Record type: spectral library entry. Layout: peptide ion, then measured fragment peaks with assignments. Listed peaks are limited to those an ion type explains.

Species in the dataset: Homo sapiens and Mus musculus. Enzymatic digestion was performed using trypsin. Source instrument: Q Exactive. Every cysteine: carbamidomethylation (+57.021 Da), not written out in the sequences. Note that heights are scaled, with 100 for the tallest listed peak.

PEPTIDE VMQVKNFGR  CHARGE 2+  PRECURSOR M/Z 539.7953
84.045/31.4% <Q-NH3 immonium>
84.081/57.6% <K-NH3 immonium>
101.071/74.2% <Q immonium>
104.053/23.1% <M immonium>
120.081/20.1% <F immonium>
175.118/48.6% <y1+>
203.121/100.0% <a2+>
231.116/27.6% <b2+>
359.173/49.3% <b3+>
379.209/16.0% <y3+>
416.228/74.2% <y7-NH3++>
424.739/30.6% <y7++>
490.259/82.6% <y8++>
493.250/39.8% <y4+>
531.282/13.7% <precursor-NH3++>
621.346/79.3% <y5+>
720.413/80.9% <y6+>
831.443/12.1% <y7-NH3+>
848.472/80.2% <y7+>
979.508/9.4% <y8+>
Match probability: 0.99

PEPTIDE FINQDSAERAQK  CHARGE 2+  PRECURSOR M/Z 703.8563
120.080/59.5% <F immonium>
129.102/63.8% <y1-H2O+>
130.086/18.6% <y1-NH3+>
147.112/24.4% <y1+>
233.164/100.0% <a2+>
243.108/18.0% <int. NQ>
261.158/34.5% <b2+>
375.201/25.4% <b3+>
502.305/19.8% <y4+>
573.774/84.2% <y10++>
631.347/19.6% <y5+>
695.337/45.4% <precursor-NH3++>
789.417/52.7% <y7+>
904.435/50.9% <y8+>
1032.498/29.5% <y9+>
1146.543/77.9% <y10+>
Match probability: 0.99

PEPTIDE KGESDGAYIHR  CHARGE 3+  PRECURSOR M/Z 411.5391
86.097/68.3% <L/I immonium>
88.040/5.9% <D immonium>
102.055/11.3% <E immonium>
110.071/28.0% <H immonium>
112.087/7.4% <R-NH3 immonium>
136.075/100.0% <Y immonium>
175.119/46.0% <y1+>
213.136/6.3% <y3++>
294.667/10.1% <y4++>
312.178/37.5% <y2+>
425.262/39.4% <y3+>
574.240/14.1% <b6+>
588.329/33.8% <y4+>
645.282/19.5% <b7+>
716.382/9.5% <y6+>
808.344/7.0% <b8+>
Match probability: 0.99

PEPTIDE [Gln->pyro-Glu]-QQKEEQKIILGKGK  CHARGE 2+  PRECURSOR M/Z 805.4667
129.102/100.0% <y1-H2O+>
147.112/8.7% <y1+>
186.123/34.3% <y2-H2O+>
204.134/46.5% <y2+>
299.207/11.8% <int. LGK>
332.229/14.4% <y3+>
368.192/9.0% <b3+>
389.249/59.5% <y4+>
479.225/10.0% <b4-H2O+>
497.236/20.2% <b4+>
502.332/48.7% <y5+>
615.419/29.1% <y6+>
626.278/16.4% <b5+>
685.924/10.5% <y12++>
686.422/15.2% <y12++ isotope>
703.907/17.7% <b12++>
704.405/22.4% <b12++ isotope>
723.895/14.1% <b13-NH3++>
724.395/16.2% <b13-NH3++ isotope>
728.502/16.4% <y7+>
732.416/20.6% <b13++>
754.331/9.4% <b6+>
796.474/32.9% <precursor-H2O++>
796.966/67.5% <precursor-NH3++>
856.601/17.8% <y8+>
882.434/16.4% <b7+>
977.503/9.4% <b8-H2O+>
984.654/14.7% <y9+>
995.511/29.0% <b8+>
1108.585/30.3% <b9+>
1113.703/20.9% <y10+>
1221.683/18.4% <b10+>
1222.680/24.3% <b10+ isotope>
1242.747/16.4% <y11+>
1278.721/9.8% <b11+>
Match probability: 0.99

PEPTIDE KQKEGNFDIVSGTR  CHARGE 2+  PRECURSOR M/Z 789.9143
175.119/48.6% <y1+>
239.150/51.4% <b2-H2O+>
240.133/68.3% <b2-NH3+>
257.161/30.5% <b2+>
420.221/17.8% <y4+>
519.290/29.7% <y5+>
632.371/38.2% <y6+>
661.834/100.0% <y12++>
716.862/33.9% <y13-H2O++>
717.356/68.2% <y13-NH3++>
725.874/23.0% <y13++>
747.402/20.8% <y7+>
780.904/50.6% <precursor-H2O++>
781.395/92.4% <precursor-NH3++>
947.466/15.0% <b8+>
990.496/33.5% <y9-H2O+>
1008.507/21.1% <y9+>
1065.534/62.4% <y10+>
1194.577/71.6% <y11+>
1322.668/67.1% <y12+>
Match probability: 0.99